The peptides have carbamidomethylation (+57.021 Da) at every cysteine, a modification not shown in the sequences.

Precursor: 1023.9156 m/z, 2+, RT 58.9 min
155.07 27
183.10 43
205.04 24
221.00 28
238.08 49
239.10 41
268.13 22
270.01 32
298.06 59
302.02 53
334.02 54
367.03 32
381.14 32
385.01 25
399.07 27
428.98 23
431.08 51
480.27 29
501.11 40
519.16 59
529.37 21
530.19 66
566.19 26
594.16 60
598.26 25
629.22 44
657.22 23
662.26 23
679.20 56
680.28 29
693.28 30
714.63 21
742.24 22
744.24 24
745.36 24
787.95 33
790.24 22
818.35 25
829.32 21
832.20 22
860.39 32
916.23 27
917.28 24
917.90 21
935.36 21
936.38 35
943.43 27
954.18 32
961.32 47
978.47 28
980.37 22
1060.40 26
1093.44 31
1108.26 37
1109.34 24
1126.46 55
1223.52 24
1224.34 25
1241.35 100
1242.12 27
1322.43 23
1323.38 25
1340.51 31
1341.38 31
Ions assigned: 519.16 [y4]; 679.20 [y5]; 1126.46 [y9]; 1241.35 [y10]; 1340.51 [y11]; 268.13 [b3]; 978.47 [b9]; 1093.44 [b10]; 790.24 [y6-NH3]; 1224.34 [y10-NH3]; 1322.43 [y11-H2O]; 1323.38 [y11-NH3]; 183.10 [a2]; 680.28 [y5 isotope]; 1341.38 [y11 isotope]
Assignment: LPGM[Oxidation]EYVDGDFQCHTFD, fairly high or LP[Oxidation]GMEYVDGDFQCHTFD, very low
Mods: oxidation on M4 | Chemical formula: C89H123N21O31S2 | Calculated mass: 2045.8135 Da | Error: +1.5 ppm | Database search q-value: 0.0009

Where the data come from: Proteins were subjected to digestion with trypsin. Fragmentation = HCD. Fragment tolerance: 0.5 m/z.